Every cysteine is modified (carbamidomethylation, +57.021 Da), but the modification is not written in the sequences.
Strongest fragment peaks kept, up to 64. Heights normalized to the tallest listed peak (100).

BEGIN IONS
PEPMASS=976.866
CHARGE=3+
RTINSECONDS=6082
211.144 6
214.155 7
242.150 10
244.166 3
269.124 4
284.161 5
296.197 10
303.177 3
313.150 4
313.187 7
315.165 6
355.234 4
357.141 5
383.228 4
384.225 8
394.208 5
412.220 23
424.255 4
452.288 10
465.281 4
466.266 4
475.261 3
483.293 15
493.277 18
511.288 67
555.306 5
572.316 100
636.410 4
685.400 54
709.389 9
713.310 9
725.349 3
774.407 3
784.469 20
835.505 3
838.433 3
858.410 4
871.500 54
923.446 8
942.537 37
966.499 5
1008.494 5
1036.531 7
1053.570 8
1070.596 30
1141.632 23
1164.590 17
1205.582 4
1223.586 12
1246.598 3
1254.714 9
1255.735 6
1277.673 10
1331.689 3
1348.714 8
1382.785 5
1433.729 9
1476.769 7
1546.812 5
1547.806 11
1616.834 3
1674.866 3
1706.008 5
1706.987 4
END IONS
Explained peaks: 572.316 y_5, 511.288 b_6, 685.400 y_6, 871.500 y_8, 942.537 y_9, 1070.596 y_10, 1141.632 y_11, 412.220 b_5, 784.469 y_7, 493.277 b_6-H2O, 483.293 a_6, 1223.586 b_14, 296.197 PVV internal, 242.150 LQ internal, 452.288 PILQ internal, 709.389 b_8, 1254.714 y_12, 1433.729 b_16, 384.225 y_7-NH3++, 1053.570 y_10-NH3, 214.155 LQ-CO internal, 313.187 QLA internal, 211.144 PI internal, 394.208 b_5-H2O, 357.141 PSGD internal, 284.161 SPV internal, 1382.785 y_13, 1546.812 b_17, 1706.008 y_16, 355.234 ILQ internal, 1205.582 b_14-H2O, 383.228 SPVV internal, 313.150 b_4, 636.410 PILQLA internal, 1674.866 b_18, 475.261 y_4, 303.177 y_2
Possible identities:
#1 GASPVVPTPSGDSAPILQLAQASVIPTAQR: 0.99
Modifications: none; Chemical formula: C128H214N36O42; Theoretical neutral mass: 2927.5716 Da; Taxon: Myxococcus xanthus; Neutral mass: 2927.576 Da; Residues whose order the peaks leave open: G1-P4, P7-T8, P9-A14, P15-I16, T27-A28, Q29-R30

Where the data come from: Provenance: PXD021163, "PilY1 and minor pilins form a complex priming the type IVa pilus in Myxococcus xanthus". Source organism: Myxococcus xanthus DK 1622. Sample details: strain: DK1622 derivative. Proteins were cut into peptides with trypsin. Spectrometer: Q Exactive.